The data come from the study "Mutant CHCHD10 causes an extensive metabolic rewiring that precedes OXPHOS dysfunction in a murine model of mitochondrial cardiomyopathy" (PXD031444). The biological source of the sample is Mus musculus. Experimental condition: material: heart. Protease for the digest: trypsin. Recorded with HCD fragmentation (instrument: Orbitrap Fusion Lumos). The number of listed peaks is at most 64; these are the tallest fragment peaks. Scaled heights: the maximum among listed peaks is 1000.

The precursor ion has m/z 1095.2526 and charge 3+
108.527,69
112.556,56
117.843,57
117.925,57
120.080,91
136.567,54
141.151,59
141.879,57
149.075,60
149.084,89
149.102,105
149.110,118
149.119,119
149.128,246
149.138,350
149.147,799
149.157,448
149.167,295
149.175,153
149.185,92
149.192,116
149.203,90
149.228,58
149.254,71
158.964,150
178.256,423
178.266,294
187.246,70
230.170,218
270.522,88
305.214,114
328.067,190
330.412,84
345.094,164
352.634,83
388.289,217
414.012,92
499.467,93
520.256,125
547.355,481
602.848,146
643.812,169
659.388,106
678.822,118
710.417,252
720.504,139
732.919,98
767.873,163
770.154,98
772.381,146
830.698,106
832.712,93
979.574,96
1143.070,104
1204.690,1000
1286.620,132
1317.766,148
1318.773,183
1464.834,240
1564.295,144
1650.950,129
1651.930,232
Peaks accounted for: 720.50 y_3 +LRK(+304.21), 1204.69 y_7, 602.85 y_7++, 1317.77 y_8 +I, 659.39 y_8++, 1464.83 y_9 +F, 732.92 y_9++, 1650.95 y_11 +SV, 547.36 b_2 +NK(+304.21), 710.42 b_3 +Y, 1286.62 b_9, 643.81 b_9++, 767.87 b_11++ +FT, 120.08 immonium F, 305.21 cleaved tag, 1318.77 y_8 13C
Best match: NK(+304.21)YGSETSDFTVSVFIPEEELRK(+304.21)
How sure: 0.90
Chemical formula: C135[13C]14H233N31[15N]4O47
Calculated monoisotopic mass: 3282.7269 Da
Precursor error: +2.8 ppm
Share of listed intensity explained: 34%
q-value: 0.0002
Order taken from the database: N1-K2, G4-D9, F10-T11, S13-V14, P17-E20, L21-K23